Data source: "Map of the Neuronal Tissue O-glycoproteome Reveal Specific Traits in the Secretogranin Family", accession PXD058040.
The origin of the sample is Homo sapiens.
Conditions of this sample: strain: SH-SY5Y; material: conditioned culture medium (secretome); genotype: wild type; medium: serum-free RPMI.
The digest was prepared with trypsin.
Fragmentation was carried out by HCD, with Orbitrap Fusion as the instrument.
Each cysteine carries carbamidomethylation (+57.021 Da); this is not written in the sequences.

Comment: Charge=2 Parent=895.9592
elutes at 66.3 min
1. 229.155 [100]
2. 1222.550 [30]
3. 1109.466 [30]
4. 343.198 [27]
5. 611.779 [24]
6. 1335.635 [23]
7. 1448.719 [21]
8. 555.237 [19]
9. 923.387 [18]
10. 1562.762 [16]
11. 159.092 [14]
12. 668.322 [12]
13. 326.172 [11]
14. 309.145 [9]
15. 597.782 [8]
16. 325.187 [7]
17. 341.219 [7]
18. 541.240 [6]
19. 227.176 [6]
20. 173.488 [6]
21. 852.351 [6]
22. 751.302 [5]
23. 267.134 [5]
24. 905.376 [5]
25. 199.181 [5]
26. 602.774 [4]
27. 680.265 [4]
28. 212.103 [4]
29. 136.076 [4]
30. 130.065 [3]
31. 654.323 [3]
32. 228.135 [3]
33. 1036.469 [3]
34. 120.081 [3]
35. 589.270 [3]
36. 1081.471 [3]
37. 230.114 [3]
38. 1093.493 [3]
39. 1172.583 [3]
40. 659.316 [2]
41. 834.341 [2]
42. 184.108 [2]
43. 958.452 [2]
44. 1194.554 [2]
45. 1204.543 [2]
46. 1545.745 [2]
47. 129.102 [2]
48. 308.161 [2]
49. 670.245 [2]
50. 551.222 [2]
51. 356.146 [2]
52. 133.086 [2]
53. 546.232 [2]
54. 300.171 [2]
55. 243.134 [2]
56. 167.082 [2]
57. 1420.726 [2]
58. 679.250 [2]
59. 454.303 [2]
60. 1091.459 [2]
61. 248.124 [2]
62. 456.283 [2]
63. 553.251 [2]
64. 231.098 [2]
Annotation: 229.155 y2 | 343.198 y3 | 456.283 y4 | 212.103 b3 | 551.222 b6 | 680.265 b7 | 751.302 b8 | 852.351 b9 | 923.387 b10 | 1109.466 b11 | 555.237 b11^2 | 1222.550 b12 | 611.779 b12^2 | 1335.635 b13 | 668.322 b13^2 | 1448.719 b14 | 1562.762 b15 | 325.187 y3-18 | 326.172 y3-17 | 834.341 b9-18 | 905.376 b10-18 | 1091.459 b11-18 | 546.232 b11-18^2 | 1204.543 b12-18 | 602.774 b12-18^2 | 659.316 b13-18^2 | 1545.745 b15-17 | 184.108 a3 | 1081.471 a11 | 1194.554 a12 | 1420.726 a14 | 199.181 int(IL-28) | 227.176 int(IL) | 228.135 int(IN) | 300.171 int(WI) | 341.219 int(LIN) | 454.303 int(ILIN) | 159.092 Imm-W
First choice: GGPSDHEATAWILINPL
Match confidence: 99%
Modifications: none
Chemical formula: C81H123N21O25
Source protein: Insulin-like growth factor-binding protein-like 1 (IGFBPL1, Q8WX77)
Position in protein: 217-233
Neutral mass: 1789.904 Da